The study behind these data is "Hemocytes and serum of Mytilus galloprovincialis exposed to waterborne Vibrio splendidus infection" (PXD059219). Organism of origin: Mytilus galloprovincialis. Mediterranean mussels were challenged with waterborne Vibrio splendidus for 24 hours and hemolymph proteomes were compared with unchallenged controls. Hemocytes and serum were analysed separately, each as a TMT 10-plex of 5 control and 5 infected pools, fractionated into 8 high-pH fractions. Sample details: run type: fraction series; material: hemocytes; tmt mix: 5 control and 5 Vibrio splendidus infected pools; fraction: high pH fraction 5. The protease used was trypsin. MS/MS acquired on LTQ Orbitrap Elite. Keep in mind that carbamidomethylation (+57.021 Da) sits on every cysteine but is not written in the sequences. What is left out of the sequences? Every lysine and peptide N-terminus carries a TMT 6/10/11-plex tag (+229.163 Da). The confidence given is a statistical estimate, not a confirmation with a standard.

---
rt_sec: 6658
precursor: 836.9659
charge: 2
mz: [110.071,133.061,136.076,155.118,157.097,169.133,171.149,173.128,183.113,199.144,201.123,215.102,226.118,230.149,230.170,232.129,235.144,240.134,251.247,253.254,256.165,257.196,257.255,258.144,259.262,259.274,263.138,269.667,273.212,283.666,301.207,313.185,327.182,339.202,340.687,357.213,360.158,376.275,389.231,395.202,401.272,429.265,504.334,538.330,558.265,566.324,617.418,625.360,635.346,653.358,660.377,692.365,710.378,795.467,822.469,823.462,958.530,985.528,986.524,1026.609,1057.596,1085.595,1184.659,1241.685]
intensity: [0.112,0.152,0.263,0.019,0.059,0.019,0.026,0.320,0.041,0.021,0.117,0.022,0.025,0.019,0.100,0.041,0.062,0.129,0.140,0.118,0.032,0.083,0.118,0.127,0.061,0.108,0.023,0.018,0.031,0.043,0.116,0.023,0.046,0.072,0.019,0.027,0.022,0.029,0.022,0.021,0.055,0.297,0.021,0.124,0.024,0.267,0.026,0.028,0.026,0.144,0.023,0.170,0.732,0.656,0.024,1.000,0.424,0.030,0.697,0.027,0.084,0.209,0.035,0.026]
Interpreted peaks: 133.061: y1 | 232.129: y2 | 301.207: b1 | 429.265: b2 | 566.324: b3 | 653.358: b4 | 710.378: b5 | 823.462: b6 | 986.524: b7 | 1085.595: b8 | 1184.659: b9 | 1241.685: b10 | 215.102: y2-NH3 | 635.346: b4-H2O | 692.365: b5-H2O | 273.212: a1 | 401.272: a2 | 538.330: a3 | 625.360: a4 | 795.467: a6 | 958.530: a7 | 1057.596: a8 | 157.097: int. VG | 171.149: int. VV-CO | 173.128: int. VT-CO | 183.113: int. VT-H2O | 199.144: int. VV | 201.123: int. VT | 235.144: int. YV-CO | 240.134: int. SGL-H2O | 256.165: int. VVG | 258.144: int. SGL | 263.138: int. YV | 357.213: int. VGVT | 395.202: int. HSGL | 110.071: Imm-H | 136.076: Imm-Y | 230.170: whole tag
First choice: AQHSGLYVVGVTVN
ID confidence: 99%
Runners-up: -
Calculated monoisotopic mass: 1671.9147 Da
Neutral mass: 1671.917 Da
Specificity: one end was not made by the enzyme
Residues the ladder does not order: V11-T12